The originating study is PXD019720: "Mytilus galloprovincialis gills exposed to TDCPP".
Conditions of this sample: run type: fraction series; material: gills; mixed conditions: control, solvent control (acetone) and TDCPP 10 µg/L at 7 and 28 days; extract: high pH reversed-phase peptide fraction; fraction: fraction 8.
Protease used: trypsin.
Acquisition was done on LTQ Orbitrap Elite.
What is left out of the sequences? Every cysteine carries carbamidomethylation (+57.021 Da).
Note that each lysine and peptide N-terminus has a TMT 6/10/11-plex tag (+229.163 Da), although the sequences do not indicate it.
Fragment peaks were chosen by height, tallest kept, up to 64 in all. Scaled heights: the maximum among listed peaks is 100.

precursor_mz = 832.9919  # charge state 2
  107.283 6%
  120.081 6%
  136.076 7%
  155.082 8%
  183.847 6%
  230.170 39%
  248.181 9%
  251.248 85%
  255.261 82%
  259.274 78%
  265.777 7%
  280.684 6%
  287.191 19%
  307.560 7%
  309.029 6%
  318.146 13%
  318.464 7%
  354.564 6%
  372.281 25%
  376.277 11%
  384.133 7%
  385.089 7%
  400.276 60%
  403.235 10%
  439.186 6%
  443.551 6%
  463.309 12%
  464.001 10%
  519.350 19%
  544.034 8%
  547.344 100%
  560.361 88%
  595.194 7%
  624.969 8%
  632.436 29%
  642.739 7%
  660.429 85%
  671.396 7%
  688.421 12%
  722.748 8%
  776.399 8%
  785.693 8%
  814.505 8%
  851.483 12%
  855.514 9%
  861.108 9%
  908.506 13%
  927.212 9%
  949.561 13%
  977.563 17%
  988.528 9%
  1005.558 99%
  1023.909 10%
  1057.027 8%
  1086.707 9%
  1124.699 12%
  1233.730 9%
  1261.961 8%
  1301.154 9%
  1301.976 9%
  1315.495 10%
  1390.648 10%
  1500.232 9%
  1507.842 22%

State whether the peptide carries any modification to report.
No modifications to list.

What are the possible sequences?
GLFLPGYQPSK
Match confidence: confident, 99%

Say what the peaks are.
  120.081 imm. F
  136.076 imm. Y
  155.082 internal-PG
  230.170 whole tag
  287.191 b1
  318.146 internal-PGY
  372.281 a2
  376.277 y1
  400.276 b2
  463.309 y2
  519.350 a3
  547.344 b3
  560.361 y3
  632.436 a4
  660.429 b4
  671.396 y4-17
  688.421 y4
  814.505 b6
  851.483 y5
  908.506 y6
  977.563 b7
  988.528 y7-17
  1005.558 y7

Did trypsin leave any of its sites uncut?
Missed sites: 0.

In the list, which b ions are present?
b1, b2, b3, b4, b6 and b7.